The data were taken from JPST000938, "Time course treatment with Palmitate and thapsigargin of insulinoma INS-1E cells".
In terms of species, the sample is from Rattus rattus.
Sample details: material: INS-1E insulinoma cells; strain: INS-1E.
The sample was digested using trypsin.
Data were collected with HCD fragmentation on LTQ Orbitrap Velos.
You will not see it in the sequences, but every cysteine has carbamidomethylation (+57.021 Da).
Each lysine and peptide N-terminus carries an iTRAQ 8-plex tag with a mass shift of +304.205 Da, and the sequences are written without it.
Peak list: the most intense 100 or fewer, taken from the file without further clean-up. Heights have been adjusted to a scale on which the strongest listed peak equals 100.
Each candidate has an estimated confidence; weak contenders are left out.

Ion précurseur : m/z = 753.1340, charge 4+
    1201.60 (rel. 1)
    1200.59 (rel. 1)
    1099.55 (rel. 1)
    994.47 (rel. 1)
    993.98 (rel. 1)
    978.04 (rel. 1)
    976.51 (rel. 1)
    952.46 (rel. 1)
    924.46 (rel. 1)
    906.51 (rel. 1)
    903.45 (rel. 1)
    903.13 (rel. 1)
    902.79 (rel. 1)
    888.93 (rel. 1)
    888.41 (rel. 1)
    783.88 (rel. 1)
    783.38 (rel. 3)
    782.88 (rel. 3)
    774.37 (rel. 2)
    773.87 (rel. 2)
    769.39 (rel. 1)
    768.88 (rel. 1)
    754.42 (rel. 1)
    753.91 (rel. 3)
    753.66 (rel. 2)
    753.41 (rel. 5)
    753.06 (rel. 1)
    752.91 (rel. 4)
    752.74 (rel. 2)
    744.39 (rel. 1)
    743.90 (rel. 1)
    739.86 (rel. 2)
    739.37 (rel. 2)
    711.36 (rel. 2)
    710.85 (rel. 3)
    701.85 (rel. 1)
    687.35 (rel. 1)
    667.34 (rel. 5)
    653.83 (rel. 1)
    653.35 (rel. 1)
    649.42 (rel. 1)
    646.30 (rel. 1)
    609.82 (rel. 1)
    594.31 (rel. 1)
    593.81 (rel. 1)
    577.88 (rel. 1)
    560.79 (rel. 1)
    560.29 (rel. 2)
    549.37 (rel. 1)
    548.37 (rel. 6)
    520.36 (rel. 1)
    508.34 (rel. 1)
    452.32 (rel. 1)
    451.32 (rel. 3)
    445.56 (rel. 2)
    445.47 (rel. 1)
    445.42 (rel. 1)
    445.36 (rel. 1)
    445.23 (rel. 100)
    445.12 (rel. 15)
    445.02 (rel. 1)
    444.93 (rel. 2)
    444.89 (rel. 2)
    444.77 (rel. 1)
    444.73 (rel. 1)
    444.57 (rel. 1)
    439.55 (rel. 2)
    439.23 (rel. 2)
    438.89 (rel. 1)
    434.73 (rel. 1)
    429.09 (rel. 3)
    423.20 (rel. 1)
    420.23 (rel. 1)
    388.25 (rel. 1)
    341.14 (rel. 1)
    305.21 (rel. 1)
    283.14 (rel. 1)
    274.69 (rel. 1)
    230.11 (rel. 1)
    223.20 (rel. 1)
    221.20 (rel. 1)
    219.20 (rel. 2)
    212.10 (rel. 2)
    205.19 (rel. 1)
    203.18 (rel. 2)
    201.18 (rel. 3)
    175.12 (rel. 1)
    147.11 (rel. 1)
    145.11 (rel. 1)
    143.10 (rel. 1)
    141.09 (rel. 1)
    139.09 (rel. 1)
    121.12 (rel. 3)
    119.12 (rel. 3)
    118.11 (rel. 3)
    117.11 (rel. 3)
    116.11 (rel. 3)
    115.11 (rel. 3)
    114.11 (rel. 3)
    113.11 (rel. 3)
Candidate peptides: {"ANRTEENVSDGSPNAGTVEQTPK": "90%"}
Precursor mass error: -6.4 ppm
Matched intensity: 26%
Bond coverage: 11 of 22
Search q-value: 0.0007
Neutral mass: 3008.507 Da
Identified fragments: y2 548.37, tag reporter 119.12, tag reporter 118.11, tag reporter 117.11, tag reporter 121.12, b12++ 782.88, tag reporter 114.11, tag reporter 115.11, y1 451.32, tag reporter 113.11, tag reporter 116.11, b10++ 710.85, b12++ M+1 783.38, b12-H2O++ 773.87, b11++ 739.37, b12-H2O++ M+1 774.37, b10++ M+1 711.36, b11++ M+1 739.86, b7++ 560.29, y2++ 274.69, b8++ 609.82, y2 M+1 549.37, b17-H2O++ 993.98, b7++ M+1 560.79, y3 649.42, b8-NH3 1201.60, b17-H2O++ M+1 994.47, tag ion 305.21, b12++ M+2 783.88, y5 906.51, b9++ 653.35, b10-H2O++ 701.85, y1 M+1 452.32, b16++ 952.46